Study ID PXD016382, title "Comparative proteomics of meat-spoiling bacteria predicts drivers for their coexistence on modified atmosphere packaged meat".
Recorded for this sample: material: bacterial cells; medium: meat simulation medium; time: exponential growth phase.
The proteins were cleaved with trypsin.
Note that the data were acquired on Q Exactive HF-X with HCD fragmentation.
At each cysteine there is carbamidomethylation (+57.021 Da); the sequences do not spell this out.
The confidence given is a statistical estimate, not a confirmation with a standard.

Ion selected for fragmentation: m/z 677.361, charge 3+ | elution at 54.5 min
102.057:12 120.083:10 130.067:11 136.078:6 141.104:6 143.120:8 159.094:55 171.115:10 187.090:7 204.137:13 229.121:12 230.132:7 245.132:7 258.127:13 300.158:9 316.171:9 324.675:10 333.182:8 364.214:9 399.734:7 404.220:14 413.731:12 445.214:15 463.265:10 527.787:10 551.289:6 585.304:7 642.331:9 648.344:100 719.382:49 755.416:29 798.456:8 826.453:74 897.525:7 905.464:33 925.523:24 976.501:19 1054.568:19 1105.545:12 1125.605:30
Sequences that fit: {"ALREDGIAVEAWAPFAEGK": "secure, 99%"}
PTMs: none; Elemental formula: C92H140N24O28; Monoisotopic mass: 2029.0269 Da; Share of listed intensity explained: 93%; Cleavages seen: 13 of 18; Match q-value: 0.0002; Order not fixed by the main ion series: A1-D5, G18-K19
Matched peaks: {"immonium E": 102.057, "immonium F": 120.083, "int(GI-CO)": 143.120, "immonium W": 159.094, "int(GI)": 171.115, "y2": 204.137, "int(VE)": 229.121, "int(AW-CO)": 230.132, "int(PF)": 245.132, "int(AW)": 258.127, "int(AVE)": 300.158, "int(APF)": 316.171, "y6^2": 324.675, "y3": 333.182, "y4": 404.220, "b8^2": 413.731, "int(PFAE)": 445.214, "b9^2": 463.265, "b10^2": 527.787, "y5": 551.289, "b5": 585.304, "b6": 642.331, "y6": 648.344, "y7": 719.382, "b7": 755.416, "a8": 798.456, "b8": 826.453, "a9": 897.525, "y8": 905.464, "b9": 925.523, "y9": 976.501, "b10": 1054.568, "y10": 1105.545, "b11": 1125.605}